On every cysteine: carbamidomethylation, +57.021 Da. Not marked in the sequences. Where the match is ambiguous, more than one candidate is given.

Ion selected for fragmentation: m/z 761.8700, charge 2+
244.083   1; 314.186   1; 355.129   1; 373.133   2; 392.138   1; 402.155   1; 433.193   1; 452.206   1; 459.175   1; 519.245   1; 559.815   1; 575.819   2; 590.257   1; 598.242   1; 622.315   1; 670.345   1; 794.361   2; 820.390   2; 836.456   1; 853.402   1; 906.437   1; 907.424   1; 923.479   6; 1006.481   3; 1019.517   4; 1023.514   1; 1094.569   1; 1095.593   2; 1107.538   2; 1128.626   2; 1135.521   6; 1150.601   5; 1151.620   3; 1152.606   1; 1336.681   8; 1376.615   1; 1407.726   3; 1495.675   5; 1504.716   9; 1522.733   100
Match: DAGEGGLSLAIEGPSK + a sodium ion in place of a proton (+21.982 Da) (site open)
Match probability: 0.40
Not ruled out: another sequence or form (0.60)
Identified fragments:
355.13,b4-H2O+
373.13,b4+
575.82,y12++
836.46,y8+
853.40,b10-H2O+
906.44,y9-NH3+
923.48,y9+
1135.52,b12+
1150.60,y12+
1336.68,y14+
1376.62,b15+
1407.73,y15+
1522.73,p+

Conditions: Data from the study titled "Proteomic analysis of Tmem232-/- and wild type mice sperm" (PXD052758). The sample under study is from Mus musculus. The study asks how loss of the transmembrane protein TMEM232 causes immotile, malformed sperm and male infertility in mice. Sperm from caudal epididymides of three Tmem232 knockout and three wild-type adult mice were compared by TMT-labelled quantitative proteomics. Experimental condition: material: sperm from caudal epididymis; time: 8 weeks old; multiplexed genotypes: Tmem232 knockout and wild type. Peptides were produced with trypsin as the protease. For these measurements the instrument was timsTOF Pro. The peak lists were processed by MaxQuant, which moves fragments of known charge to their 1+ m/z.